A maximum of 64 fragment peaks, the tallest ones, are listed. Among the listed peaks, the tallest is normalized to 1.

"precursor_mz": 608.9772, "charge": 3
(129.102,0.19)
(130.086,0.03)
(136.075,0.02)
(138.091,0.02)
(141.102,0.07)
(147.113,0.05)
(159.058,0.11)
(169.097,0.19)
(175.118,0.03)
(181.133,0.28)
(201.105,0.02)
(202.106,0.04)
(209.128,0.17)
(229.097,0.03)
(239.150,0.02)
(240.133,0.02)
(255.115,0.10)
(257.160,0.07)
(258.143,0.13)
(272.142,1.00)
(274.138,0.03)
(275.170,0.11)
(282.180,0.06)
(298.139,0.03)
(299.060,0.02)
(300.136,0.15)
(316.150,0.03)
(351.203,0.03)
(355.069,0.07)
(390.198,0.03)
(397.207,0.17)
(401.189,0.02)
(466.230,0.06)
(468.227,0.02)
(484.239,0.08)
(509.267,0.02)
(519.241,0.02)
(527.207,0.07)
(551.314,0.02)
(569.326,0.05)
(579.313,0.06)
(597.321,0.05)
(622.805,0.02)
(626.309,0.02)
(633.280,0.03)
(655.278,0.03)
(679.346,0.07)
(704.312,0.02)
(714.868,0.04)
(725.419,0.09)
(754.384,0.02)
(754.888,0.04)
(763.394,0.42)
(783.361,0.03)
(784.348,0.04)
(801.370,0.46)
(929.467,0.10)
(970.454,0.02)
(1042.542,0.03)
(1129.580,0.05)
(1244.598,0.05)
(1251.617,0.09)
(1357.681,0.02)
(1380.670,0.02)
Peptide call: (+26)-C(cam)IPALDSLKPANEDQK (0.85)
Theoretical neutral mass: 1823.9087 Da | Bonds covered: 14 of 15 | Protein match: 60 kDa heat shock protein, mitochondrial (Hspd1, P63038) | Position in protein: 447-462 | Taxon: Mus musculus | Neutral mass: 1823.910 Da
Assigned peaks: 147.113 y1; 275.170 y2; 138.091 y2++; 390.198 y3; 519.241 y4; 633.280 y5; 704.312 y6; 801.370 y7; 401.189 y7++; 929.467 y8; 1042.542 y9; 1129.580 y10; 1244.598 y11; 622.805 y11++; 1357.681 y12; 679.346 y12++; 714.868 y13++; 763.394 y14++; 509.267 y14+++; 300.136 b2; 468.227 b4; 783.361 b7; 129.102 y1-H2O; 130.086 y1-NH3; 257.160 y2-H2O; 258.143 y2-NH3; 784.348 y7-NH3; 754.384 y14-H2O++; 754.888 y14-NH3++; 159.058 a1; 272.142 a2; 141.102 int(PA-CO); 169.097 int(PA); 282.180 int(IPA); 298.139 int(LDS-H2O); 316.150 int(LDS); 397.207 int(PALD); 484.239 int(PALDS); 527.207 int(PANED); 597.321 int(PALDSL)

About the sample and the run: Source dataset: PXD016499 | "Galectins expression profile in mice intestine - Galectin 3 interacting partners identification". Biological source: Mus musculus. Sample details: strain: C57BL/6; material: jejunum enterocytes. The protease here was trypsin. The spectra were recorded with HCD fragmentation.